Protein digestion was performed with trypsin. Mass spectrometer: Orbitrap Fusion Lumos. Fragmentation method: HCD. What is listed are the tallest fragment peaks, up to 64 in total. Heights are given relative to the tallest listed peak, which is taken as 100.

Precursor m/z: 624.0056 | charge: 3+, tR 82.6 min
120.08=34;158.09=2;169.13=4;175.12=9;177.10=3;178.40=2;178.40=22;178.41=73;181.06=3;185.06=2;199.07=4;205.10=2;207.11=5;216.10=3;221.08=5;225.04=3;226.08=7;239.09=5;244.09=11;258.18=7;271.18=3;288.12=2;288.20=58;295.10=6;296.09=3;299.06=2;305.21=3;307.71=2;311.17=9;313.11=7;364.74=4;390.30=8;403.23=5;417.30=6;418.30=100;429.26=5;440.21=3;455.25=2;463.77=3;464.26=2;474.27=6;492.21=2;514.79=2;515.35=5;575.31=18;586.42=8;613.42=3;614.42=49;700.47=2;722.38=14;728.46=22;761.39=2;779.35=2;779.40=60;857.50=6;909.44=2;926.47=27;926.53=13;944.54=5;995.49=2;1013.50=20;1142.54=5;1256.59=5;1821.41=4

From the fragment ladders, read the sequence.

At charge 3+, a precursor m/z of 624.0056 gives a neutral mass of 1868.995 Da.

Reading the y ions from the C-terminus, with water plus a proton (19.018) as the start:
y1 175.12: +156.10 = R
y2 288.20: +113.08 = L/I
y3 403.23: +115.03 = D
y4 474.27: +71.04 = A
y5 575.31: +101.04 = T
y6 722.38: +147.07 = F
y7 779.40: +57.02 = G
y8 926.47: +147.07 = F
y9 1013.50: +87.03 = S
y10 1142.54: +129.04 = E
y11 1256.59: +114.05 = N
From the last y ion to the intact peptide (MH+): 613.41 = an unassigned stretch

With a proton (1.007) as the starting point, the b ladder from the N-terminus reads:
b1 418.30: +417.29 = L/I with the terminal +304.21
b2 515.35: +97.05 = P
b3 614.42: +99.07 = V
b4 728.46: +114.04 = N
b5 857.50: +129.04 = E
b6 944.54: +87.04 = S

The matched peptide is (tmtpro)-LPVNESFGFTADLR, calculated mass 1868.996 Da. Caveat: nothing in these steps tells L from I.

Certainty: 0.99
Fragment assignments: y1 (175.12), y2 (288.20), y3 (403.23), y4 (474.27), y5 (575.31), y6 (722.38), y7 (779.40), y8 (926.47), y9 (1013.50), y10 (1142.54), y11 (1256.59), b1 (418.30), b2 (515.35), b3 (614.42), b4 (728.46), b5 (857.50), b6 (944.54), y1-NH3 (158.09), y2-NH3 (271.18), y7-H2O (761.39), y8-NH3 (909.44), y9-H2O (995.49), b6-H2O (926.53), a1 (390.30), a3 (586.42), a4 (700.47), internal FG-CO (177.10), internal FG (205.10), internal NE-CO (216.10), internal NE-H2O (226.08), internal NE (244.09), internal TAD (288.12), internal PVN (311.17), internal PVNE (440.21), immonium F (120.08), intact tag (305.21)